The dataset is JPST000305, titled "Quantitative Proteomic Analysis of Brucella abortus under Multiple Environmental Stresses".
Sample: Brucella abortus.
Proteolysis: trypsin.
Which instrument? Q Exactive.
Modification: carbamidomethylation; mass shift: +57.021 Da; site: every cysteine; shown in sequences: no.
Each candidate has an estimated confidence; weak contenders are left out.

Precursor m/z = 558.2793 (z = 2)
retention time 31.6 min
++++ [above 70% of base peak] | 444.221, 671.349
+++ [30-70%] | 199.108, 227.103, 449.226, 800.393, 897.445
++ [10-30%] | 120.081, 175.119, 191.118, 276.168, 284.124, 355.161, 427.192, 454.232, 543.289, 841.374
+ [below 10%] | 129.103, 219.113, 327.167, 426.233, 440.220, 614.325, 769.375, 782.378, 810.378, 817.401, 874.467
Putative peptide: FAPEGAVPGDR 99%
Formula: C49H74N14O16; Theoretical neutral mass: 1114.5407 Da; Share of listed intensity explained: 89%; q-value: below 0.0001; Measured neutral mass: 1114.544 Da
What each peak is:
671.349: y7
444.221: y4
800.393: y8
449.226: y9^2
227.103: internal PE
199.108: internal PE-CO
897.445: y9
120.081: immonium F
355.161: internal APEG
175.119: y1
543.289: y5
191.118: a2
284.124: internal PEG
454.232: internal PEGAV
614.325: y6
219.113: b2
440.220: y9-H2O^2
782.378: y8-H2O